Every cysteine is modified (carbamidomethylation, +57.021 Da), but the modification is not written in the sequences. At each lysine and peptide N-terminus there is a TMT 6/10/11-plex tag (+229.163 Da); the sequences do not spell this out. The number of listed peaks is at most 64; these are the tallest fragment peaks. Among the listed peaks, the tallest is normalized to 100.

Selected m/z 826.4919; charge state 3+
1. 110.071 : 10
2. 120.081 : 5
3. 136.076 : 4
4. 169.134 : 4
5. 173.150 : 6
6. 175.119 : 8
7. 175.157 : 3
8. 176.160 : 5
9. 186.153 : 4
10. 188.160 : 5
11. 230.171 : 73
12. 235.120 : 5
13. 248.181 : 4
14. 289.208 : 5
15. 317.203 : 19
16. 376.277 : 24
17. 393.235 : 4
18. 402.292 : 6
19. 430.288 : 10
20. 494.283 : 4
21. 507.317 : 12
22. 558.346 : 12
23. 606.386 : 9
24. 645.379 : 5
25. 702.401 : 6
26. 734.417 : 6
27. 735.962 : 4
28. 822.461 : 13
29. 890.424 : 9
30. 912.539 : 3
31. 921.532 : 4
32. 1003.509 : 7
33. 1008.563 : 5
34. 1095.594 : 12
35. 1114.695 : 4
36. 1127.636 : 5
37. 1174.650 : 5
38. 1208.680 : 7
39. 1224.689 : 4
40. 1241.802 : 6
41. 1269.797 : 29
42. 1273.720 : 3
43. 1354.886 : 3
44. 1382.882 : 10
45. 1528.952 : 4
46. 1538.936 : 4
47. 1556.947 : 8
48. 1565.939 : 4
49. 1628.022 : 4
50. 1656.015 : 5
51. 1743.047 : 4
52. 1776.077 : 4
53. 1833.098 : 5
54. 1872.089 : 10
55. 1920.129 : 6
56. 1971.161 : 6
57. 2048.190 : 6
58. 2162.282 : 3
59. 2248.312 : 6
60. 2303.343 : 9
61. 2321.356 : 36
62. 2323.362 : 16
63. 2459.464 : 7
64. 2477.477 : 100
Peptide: SIQSGPLKISSVSEVMK, probability 0.99
Modifications: only the fixed ones | Elemental formula: C101[13C]12H196N23[15N]3O32S | Calculated monoisotopic mass: 2476.4543 Da | Error: -0.2 ppm | Bond coverage: 15 of 16 | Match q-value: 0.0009 | Protein's organism: Homo sapiens
Identified fragments:
230.171  tag ion
289.208  a1
317.203  b1
376.277  y1
402.292  a2
430.288  b2
507.317  y2
558.346  b3
606.386  y3
645.379  b4
702.401  b5
822.461  y5
912.539  b7
921.532  y6
1008.563  y7
1095.594  y8
1208.680  y9
1241.802  a8
1269.797  b8
1354.886  a9
1382.882  b9
1528.952  a11
1538.936  b11-H2O
1556.947  b11
1565.939  y10
1628.022  a12
1656.015  b12
1743.047  b13
1776.077  y12
1833.098  y13
1872.089  b14
1920.129  y14
1971.161  b15
2048.190  y15
2477.477  p

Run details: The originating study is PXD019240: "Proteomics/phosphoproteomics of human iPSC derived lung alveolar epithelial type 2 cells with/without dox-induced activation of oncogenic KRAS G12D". The sample material stems from Homo sapiens. Sample details: strain: iPSC line with NKX2-1 GFP and SFTPC tdTomato reporters; material: iPSC-derived alveolar epithelial type 2 cells; genotype: doxycycline-inducible KRAS G12D in AAVS1; extract: whole proteome; tmt mix: doxycycline vs vehicle. The proteins underwent trypsin digestion. The experiment used Q Exactive HF-X as its mass spectrometer. Charge deconvolution was applied to those fragments whose charge was readable.